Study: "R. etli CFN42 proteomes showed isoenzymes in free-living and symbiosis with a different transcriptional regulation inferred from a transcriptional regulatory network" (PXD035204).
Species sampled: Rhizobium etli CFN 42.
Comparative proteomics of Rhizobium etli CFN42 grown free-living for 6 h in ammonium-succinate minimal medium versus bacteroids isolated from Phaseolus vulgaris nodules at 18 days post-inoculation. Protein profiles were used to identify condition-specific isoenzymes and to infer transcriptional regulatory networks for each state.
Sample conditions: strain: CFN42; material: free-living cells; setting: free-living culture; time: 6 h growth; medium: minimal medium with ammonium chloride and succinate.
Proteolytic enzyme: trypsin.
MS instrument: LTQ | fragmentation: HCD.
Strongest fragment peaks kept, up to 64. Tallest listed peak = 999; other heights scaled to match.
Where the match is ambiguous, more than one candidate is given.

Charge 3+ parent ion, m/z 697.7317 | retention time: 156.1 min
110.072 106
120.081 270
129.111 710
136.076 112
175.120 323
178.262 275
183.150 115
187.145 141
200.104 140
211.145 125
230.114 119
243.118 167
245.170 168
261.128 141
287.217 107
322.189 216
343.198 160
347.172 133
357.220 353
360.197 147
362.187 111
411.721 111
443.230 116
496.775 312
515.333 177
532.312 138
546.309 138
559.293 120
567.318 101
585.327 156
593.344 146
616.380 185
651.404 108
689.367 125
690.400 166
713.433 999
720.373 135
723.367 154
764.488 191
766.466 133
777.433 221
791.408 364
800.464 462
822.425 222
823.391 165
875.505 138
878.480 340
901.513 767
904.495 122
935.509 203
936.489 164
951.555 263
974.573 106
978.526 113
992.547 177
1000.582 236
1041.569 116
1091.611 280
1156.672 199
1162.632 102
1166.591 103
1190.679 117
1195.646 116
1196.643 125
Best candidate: LPFMPHVIGVVTSPTGAVIR [99%]
Mods: none; Formula: C97H159N25O24S; Error: +1.1 ppm; Matched intensity: 45%; Backbone bonds with an ion: 12 of 19; Order not shown by the fragments: L1-P2, F3-H6, G16-I19
Ion assignments: 175.120 [y1], 515.333 [y5], 616.380 [y6], 713.433 [y7], 357.220 [y7 2+], 800.464 [y8], 901.513 [y9], 1000.582 [y10], 1156.672 [y12], 211.145 [b2], 723.367 [b6], 362.187 [b6 2+], 411.721 [b7 2+], 992.547 [b9], 496.775 [b9 2+], 1091.611 [b10], 546.309 [b10 2+], 1190.679 [b11], 183.150 [a2], 230.114 [int(TGA)], 110.072 [imm H], 120.081 [imm F]